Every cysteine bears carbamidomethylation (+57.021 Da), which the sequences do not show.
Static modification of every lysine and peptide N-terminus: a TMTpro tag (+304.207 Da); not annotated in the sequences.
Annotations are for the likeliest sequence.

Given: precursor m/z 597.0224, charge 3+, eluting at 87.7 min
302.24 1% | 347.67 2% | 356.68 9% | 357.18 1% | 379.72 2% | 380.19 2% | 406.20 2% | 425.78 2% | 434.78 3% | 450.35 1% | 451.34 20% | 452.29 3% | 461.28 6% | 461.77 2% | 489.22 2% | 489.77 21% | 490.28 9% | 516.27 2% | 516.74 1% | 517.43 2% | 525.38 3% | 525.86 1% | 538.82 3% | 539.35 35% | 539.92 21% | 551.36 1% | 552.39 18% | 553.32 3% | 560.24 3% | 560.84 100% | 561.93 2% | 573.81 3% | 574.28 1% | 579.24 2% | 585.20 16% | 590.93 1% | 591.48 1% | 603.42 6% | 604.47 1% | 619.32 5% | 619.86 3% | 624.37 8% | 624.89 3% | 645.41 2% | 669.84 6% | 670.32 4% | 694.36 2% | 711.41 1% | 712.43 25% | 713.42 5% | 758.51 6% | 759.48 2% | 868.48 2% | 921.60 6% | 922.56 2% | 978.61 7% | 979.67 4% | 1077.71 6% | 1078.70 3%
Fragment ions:
y1 451.34
y2 552.39
y3 712.43
y3++ 356.68
y5 868.48
y5++ 434.78
y6++ 516.27
b4 758.51
b5 921.60
b5++ 461.28
b6 978.61
b6++ 489.77
b7 1077.71
b7++ 539.35
b8++ 619.32
b9++ 669.84
y3-H2O 694.36
y2 M+1 553.32
y3 M+1 713.42
b4 M+1 759.48
b5 M+1 922.56
b6 M+1 979.67
b7 M+1 1078.70
Call: LVQLYGVCTK
Assignment confidence: 99%
Elemental formula: C69[13C]14H139N15[15N]4O21S
Calculated mass: 1788.0465 Da
Precursor mass error: -0.6 ppm
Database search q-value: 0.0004
Precursor neutral mass: 1788.045 Da
Order not fixed by the main ion series: L1-L4

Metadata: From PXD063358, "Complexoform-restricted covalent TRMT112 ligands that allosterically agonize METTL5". Sample organism: Homo sapiens. Experimental condition: strain: Ramos; material: cells; extract: streptavidin enrichment of probe-labelled proteins (protein-directed ABPP); method: TMT multiplex, MS3, Orbitrap; multiplexed conditions: DMSO or competitors FWG-1A, FWG-1B, FWG-2A, FWG-2B (50 µM, 3 h) followed by alkyne probes FWG-3A, FWG-3B, FWG-4A, FWG-4B (10 µM, 1 h); fraction: 01. Protease for the digest: trypsin. The technique used to fragment the peptides was CID. Low-resolution MS/MS; allow 0.5 m/z on fragment masses.